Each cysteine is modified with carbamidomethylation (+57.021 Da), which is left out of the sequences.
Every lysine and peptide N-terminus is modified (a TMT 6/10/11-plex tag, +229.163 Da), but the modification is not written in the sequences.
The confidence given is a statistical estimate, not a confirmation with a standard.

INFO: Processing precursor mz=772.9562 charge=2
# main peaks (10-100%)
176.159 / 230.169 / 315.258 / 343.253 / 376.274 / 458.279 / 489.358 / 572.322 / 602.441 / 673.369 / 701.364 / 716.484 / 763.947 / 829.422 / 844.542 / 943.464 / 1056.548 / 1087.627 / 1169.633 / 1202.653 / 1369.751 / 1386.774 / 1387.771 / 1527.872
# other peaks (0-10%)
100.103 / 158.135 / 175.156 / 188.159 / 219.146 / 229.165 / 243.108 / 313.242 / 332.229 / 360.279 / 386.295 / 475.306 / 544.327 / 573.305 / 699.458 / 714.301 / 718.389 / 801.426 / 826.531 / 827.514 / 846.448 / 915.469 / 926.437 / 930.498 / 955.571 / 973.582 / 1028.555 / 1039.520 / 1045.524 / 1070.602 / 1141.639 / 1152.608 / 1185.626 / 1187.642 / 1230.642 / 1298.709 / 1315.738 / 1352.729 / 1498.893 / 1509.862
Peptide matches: {"IDNEQNLLK": "near certain, 99%"}
Explained intensity: 71%
Assignments: whole tag (230.169); int. QN (243.108); a_1 (315.258); b_1 (343.253); y_1 (376.274); b_2 (458.279); y_2 (489.358); b_3 (572.322); y_3 (602.441); a_4 (673.369); y_4-NH3 (699.458); b_4 (701.364); y_4 (716.484); p-H2O++ (763.947); a_5 (801.426); y_5-NH3 (827.514); b_5 (829.422); y_5 (844.542); a_6 (915.469); b_6-NH3 (926.437); b_6 (943.464); y_6-H2O (955.571); y_6 (973.582); a_7 (1028.555); b_7-NH3 (1039.520); b_7 (1056.548); y_7-NH3 (1070.602); y_7 (1087.627); a_8 (1141.639); b_8-NH3 (1152.608); b_8 (1169.633); y_8-NH3 (1185.626); y_8 (1202.653)

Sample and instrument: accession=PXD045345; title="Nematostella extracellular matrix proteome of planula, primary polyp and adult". Sampled organism(s): Nematostella vectensis. Experimental condition: material: decellularized mesoglea (extracellular matrix). The digesting enzyme was trypsin. For these measurements the instrument was Q Exactive.